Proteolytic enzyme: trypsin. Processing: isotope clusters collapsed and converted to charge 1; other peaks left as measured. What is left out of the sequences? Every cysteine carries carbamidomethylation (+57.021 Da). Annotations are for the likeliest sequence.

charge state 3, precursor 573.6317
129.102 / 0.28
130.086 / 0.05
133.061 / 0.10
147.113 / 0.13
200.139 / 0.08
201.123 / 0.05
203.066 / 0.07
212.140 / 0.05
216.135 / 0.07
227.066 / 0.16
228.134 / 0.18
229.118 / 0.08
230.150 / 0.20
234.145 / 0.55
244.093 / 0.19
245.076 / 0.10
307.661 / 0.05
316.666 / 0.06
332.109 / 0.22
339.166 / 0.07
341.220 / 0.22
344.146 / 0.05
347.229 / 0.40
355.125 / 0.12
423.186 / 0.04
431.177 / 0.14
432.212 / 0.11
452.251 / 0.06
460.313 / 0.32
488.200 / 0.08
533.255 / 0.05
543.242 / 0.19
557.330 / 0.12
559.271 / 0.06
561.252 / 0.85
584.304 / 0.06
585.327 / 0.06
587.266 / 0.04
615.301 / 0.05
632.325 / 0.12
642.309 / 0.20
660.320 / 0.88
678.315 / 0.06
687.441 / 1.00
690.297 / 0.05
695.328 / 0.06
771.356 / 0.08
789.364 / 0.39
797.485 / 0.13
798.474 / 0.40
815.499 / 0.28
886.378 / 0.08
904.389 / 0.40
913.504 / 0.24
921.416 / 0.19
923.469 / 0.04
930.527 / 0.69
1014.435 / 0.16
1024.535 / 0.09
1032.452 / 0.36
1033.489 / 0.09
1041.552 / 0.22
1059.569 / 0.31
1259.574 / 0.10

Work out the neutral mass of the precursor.
1717.873 Da, from (m/z − 1.00728) × 3.

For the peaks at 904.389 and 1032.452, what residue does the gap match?
Gap of 128.063 observed, consistent with residue mass 128.059 for glutamine (Q).

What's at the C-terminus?
It is lysine (K).

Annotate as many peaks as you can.
y6+	687.441
b6+	660.320
b5+	561.252
y8+	930.527
y2+	234.145
y7-NH3+	798.474
b8+	904.389
y3+	347.229
b7+	789.364
b9+	1032.452
y4+	460.313
y9+	1059.569
y1-H2O+	129.102
y7+	815.499
y8-NH3+	913.504
int(LNL)	341.220
y9-H2O+	1041.552
int(SDE)	332.109
b2+	230.150
b6-H2O+	642.309
b5-H2O+	543.242
int(DQ)	244.093
int(LN)	228.134
b9-H2O+	1014.435
int(DE-H2O)	227.066
int(SDEV)	431.177
y7-H2O+	797.485
y1+	147.113
y5-NH3+	557.330
a6+	632.325
b4+	432.212
int(DE)	245.076
b11+	1259.574
b7-H2O+	771.356
b8-H2O+	886.378
int(EV)	229.118
int(LN-CO)	200.139
int(SD)	203.066
y2-H2O+	216.135
b12-NH3++	678.315
int(LS)	201.123
a5+	533.255
y1-NH3+	130.086
int(DEV)	344.146
b2-H2O+	212.140

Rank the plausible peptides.
TKSDEVEDQLNLLSK (99%)

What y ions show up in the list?
y1, y2, y3, y4, y6, y7, y8 and y9.

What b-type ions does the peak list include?
b2, b4, b5, b6, b7, b8, b9 and b11.